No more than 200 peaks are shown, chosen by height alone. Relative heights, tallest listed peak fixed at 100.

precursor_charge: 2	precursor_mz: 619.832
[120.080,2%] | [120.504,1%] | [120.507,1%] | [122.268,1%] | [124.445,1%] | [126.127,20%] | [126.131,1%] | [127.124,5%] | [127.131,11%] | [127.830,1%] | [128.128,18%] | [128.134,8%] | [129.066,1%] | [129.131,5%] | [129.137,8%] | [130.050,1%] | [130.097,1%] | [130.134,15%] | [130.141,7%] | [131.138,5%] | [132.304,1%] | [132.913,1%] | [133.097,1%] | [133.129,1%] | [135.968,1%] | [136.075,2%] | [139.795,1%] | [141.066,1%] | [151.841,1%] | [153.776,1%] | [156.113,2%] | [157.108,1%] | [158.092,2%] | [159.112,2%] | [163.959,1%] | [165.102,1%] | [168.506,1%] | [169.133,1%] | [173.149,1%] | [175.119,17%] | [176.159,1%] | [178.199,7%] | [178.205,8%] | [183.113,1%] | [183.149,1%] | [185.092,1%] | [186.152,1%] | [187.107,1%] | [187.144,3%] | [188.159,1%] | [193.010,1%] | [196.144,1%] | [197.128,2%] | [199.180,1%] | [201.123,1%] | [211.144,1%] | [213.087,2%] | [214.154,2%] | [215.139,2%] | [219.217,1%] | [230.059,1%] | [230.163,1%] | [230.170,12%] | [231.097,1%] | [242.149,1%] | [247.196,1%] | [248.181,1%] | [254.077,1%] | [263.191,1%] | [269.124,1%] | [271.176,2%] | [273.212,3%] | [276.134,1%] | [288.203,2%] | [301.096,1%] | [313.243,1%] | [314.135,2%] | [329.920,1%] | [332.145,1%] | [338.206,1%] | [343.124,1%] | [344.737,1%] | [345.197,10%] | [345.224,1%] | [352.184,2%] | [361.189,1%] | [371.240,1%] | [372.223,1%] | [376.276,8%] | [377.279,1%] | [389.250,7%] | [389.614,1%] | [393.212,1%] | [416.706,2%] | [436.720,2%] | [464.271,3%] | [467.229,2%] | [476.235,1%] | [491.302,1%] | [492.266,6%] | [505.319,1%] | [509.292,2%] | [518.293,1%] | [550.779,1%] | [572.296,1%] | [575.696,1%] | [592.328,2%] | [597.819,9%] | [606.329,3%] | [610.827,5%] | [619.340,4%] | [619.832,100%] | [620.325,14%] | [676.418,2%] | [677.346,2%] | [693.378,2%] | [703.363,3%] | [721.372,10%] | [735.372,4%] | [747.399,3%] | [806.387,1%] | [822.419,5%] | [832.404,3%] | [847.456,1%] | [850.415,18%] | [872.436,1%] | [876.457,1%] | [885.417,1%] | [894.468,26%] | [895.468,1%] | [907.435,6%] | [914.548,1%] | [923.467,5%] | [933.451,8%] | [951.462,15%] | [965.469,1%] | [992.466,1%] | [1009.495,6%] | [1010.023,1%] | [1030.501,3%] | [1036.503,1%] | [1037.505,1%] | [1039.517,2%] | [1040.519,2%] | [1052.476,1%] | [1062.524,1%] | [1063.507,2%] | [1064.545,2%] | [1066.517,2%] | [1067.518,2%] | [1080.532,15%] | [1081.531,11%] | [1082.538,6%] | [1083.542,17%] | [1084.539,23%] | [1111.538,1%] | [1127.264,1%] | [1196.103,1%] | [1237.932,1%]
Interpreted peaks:
y1: 175.119
y2: 288.203
y3: 389.250
y4: 518.293
y6: 747.399
y7: 894.468
b1: 345.197
b2: 492.266
b4: 721.372
b5: 850.415
b6: 951.462
b7: 1064.545
y1-H2O: 157.108
y1-NH3: 158.092
y2-NH3: 271.176
y3-H2O: 371.240
y3-NH3: 372.223
y7-H2O: 876.457
b4-H2O: 703.363
b5-H2O: 832.404
b6-H2O: 933.451
a2: 464.271
a3: 592.328
a4: 693.378
a5: 822.419
a6: 923.467
parent-H2O++: 610.827
parent++: 619.832
internal TI-CO: 187.144
internal TI-H2O: 197.128
internal TE-H2O: 213.087
internal TI: 215.139
internal TE: 231.097
internal FQ: 276.134
internal TET-H2O: 314.135
internal TET: 332.145
immonium F: 120.080
tag ion: 230.170
reporter ion: 126.127
reporter ion: 126.131
reporter ion: 127.124
reporter ion: 127.131
reporter ion: 128.128
reporter ion: 128.134
reporter ion: 129.131
reporter ion: 129.137
reporter ion: 130.134
reporter ion: 130.141
reporter ion: 131.138
y7 13C: 895.468
Proposed peptides:
  [TMT6plex]-DFQTETIR [99%]
Chemical formula: C51[13C]4H88N13[15N]O18
Explained intensity: 62%
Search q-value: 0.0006
From protein: UBX domain-containing protein 7 (Ubxn7, G5E8R8)
Protein positions: 113-120
Observed mass: 1237.649 Da

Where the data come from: Derived from Mus musculus. Recorded for this sample: run type: fraction series; material: liver; genotype: Hlcs floxed; time: 24 h fasted; tmt mix: eGFP-injected control and iCre-injected Hlcs liver knockout; fraction: 23. Protease for the digest: trypsin. The instrument was Orbitrap Fusion Lumos, and the fragmentation method was HCD.